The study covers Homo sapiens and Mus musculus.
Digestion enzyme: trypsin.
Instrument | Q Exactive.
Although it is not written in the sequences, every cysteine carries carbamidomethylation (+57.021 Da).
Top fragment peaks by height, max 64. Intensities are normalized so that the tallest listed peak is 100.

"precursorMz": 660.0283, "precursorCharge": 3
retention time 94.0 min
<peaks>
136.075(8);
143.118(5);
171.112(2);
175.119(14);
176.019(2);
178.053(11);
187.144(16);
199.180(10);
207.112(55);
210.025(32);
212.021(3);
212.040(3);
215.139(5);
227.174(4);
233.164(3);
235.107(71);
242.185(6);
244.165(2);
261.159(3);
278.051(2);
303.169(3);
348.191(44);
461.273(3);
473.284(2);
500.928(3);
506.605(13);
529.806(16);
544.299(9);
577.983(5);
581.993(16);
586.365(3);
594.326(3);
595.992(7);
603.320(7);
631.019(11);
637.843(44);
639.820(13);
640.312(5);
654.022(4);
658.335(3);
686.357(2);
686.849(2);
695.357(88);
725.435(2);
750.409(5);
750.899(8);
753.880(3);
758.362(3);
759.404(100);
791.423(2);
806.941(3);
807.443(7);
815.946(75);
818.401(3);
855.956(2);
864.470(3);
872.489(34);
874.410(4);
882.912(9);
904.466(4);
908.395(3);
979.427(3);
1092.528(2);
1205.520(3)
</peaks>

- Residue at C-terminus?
  The residue is arginine (R).

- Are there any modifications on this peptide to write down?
  No, none to report.

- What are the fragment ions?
  175.119 y1; 199.180 internal LL-CO; 207.112 a2; 227.174 internal LL; 233.164 internal FL-CO; 235.107 b2; 242.185 internal LK; 261.159 internal FL; 348.191 b3; 461.273 b4; 473.284 y4; 529.806 y9^2; 544.299 y14^3; 581.993 y15^3; 586.365 y5; 594.326 y10^2; 631.019 y16^3; 637.843 y11^2; 654.022 precursor-H2O^3; 686.357 y12-H2O^2; 686.849 y12-NH3^2; 695.357 y12^2; 725.435 y6-NH3; 759.404 y13^2; 791.423 b7; 806.941 y14-H2O^2; 815.946 y14^2; 872.489 y15^2

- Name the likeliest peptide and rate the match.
  SFLLKDSETSQRLANLR
Certainty: secure